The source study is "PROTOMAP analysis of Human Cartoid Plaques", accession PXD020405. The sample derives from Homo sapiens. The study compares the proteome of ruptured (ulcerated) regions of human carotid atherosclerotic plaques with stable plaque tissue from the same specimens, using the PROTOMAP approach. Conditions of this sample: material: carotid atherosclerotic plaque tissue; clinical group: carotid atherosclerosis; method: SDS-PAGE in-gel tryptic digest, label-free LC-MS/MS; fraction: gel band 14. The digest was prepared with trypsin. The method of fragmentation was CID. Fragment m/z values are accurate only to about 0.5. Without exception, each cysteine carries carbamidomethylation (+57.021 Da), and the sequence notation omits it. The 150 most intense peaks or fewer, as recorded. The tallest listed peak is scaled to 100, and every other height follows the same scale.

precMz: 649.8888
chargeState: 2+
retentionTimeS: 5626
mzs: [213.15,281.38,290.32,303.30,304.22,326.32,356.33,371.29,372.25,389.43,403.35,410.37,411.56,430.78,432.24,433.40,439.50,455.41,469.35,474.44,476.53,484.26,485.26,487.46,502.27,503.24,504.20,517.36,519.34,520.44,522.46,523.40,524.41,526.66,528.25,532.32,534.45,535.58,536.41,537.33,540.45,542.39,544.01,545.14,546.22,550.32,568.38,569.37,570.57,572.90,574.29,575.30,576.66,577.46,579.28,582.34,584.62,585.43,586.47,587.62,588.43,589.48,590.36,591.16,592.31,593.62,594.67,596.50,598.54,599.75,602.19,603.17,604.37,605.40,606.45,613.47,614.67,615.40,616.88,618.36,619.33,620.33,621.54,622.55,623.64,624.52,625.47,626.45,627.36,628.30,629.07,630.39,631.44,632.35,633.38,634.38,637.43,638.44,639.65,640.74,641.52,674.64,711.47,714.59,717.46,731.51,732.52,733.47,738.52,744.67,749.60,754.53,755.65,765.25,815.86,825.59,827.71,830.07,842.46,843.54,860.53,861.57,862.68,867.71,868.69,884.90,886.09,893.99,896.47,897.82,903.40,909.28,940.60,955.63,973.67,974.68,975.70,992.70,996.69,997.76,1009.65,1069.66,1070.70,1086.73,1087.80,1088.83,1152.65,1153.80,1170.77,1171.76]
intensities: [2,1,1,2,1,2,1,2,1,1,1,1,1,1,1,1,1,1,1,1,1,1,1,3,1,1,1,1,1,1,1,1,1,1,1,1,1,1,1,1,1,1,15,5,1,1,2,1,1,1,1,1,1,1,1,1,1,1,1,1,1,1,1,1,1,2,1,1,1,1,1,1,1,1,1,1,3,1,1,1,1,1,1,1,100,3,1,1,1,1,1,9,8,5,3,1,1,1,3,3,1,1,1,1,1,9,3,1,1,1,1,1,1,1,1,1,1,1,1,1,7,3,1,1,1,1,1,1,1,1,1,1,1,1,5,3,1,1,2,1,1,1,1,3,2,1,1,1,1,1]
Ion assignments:
y6 731.51
y8 +EL 973.67
y8 2+ 487.46
y10 2+ +LV 593.62
b3 +ILV 326.32
b6 +ELA 639.65
y6 13C 732.52
y8 13C 974.68
Proposed sequence: ILVELADEKIR
Confidence: moderate
Close rivals: IVLELADEKIR (very weak)
The peaks leave doubt about the order of one residue pair.